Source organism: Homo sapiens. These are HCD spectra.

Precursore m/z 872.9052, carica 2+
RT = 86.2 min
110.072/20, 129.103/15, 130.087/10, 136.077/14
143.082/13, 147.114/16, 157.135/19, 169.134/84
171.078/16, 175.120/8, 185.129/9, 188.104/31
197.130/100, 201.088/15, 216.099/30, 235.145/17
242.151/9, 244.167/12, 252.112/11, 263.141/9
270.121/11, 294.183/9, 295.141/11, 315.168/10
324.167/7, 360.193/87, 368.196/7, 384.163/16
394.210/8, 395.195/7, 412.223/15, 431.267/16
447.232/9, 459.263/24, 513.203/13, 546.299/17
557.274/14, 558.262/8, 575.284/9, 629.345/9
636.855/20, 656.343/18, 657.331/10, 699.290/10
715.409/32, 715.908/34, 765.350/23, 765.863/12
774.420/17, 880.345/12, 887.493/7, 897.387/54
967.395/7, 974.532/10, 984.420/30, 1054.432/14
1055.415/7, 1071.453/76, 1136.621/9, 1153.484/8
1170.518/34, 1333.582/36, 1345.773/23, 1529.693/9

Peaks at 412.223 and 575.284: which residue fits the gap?
The residue mass of tyrosine (Y) is 163.063, which matches the gap of 163.061.

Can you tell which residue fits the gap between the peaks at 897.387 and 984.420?
The step is 87.033; serine (S) has residue mass 87.032 and matches it.

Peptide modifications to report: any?
No reportable modification.

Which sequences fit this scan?
NTPVYVSSPTWENHN
Confidence in the match: 0.99

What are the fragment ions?
immonium H (110.072), immonium Y (136.077), internal-PV-CO (169.134), a(2) (188.104), internal-PV (197.130), b(2) (216.099), internal-VY-CO (235.145), internal-VY (263.141), y(2) (270.121), b(3)-H2O (295.141), internal-PVY (360.193), y(3) (384.163), b(4)-H2O (394.210), b(4)-NH3 (395.195), b(4) (412.223), internal-PVYV (459.263), y(4) (513.203), b(5)-H2O (557.274), b(5)-NH3 (558.262), b(5) (575.284), b(6)-H2O (656.343), b(6)-NH3 (657.331), y(5) (699.290), y(13)^2 (765.350), y(7) (897.387), y(8)-NH3 (967.395), y(8) (984.420), y(9)-NH3 (1054.432), y(9) (1071.453), y(10)-NH3 (1153.484), y(10) (1170.518), y(11) (1333.582), y(13) (1529.693)

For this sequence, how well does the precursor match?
+6.1 ppm, based on a calculated m/z of 872.8999.

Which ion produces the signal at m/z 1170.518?
Identity of m/z 1170.518: y(10) - the last 10 residues (VSSPTWENHN), charge 1+.